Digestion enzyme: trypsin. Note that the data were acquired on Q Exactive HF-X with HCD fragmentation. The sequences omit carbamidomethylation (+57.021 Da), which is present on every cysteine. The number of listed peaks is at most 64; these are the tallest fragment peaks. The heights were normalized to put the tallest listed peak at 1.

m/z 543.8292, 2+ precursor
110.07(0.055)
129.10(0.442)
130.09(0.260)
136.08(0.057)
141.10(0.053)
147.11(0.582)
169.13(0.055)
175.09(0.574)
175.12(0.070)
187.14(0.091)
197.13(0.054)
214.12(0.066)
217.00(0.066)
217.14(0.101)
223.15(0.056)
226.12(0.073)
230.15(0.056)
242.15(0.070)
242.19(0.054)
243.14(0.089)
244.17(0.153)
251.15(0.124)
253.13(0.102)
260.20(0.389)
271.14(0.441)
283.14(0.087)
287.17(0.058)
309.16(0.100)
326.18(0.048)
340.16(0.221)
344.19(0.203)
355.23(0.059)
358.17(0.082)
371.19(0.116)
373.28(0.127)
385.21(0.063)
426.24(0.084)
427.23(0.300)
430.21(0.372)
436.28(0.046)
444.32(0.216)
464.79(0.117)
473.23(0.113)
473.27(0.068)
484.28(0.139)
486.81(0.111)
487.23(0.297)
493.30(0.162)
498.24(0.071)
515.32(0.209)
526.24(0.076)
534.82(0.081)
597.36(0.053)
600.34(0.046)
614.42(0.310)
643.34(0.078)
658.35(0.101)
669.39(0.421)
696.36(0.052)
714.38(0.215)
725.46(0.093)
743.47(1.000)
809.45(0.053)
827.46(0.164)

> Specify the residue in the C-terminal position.
It is lysine (K).

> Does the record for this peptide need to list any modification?
Yep: a diglycine remnant of ubiquitin on K2.

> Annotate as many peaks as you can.
y(1): 147.11
y(2): 260.20
y(3): 373.28
y(4): 444.32
y(6): 614.42
y(7): 743.47
y(8)(2+): 493.30
b(2): 344.19
b(3): 473.23
b(5): 643.34
b(6): 714.38
b(7): 827.46
y(1)-18: 129.10
y(1)-17: 130.09
y(2)-18: 242.19
y(7)-18: 725.46
b(2)-18: 326.18
b(6)-18: 696.36
b(7)-18: 809.45
precursor-18(2+): 534.82
int(AVA): 242.15
int(AVAL): 355.23
int(EAVA): 371.19

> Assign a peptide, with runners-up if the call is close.
TK(gg)EAVALLK, secure

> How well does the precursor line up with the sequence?
The m/z calculates to 543.8295, so the error is -0.6 ppm.

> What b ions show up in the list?
b2, b3, b5, b6 and b7.

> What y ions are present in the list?
y1, y2, y3, y4, y6, y7 and y8.

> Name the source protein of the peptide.
60s ribosomal protein l4 l1 l2 (A0A0F7SLF2), residues 162 to 170.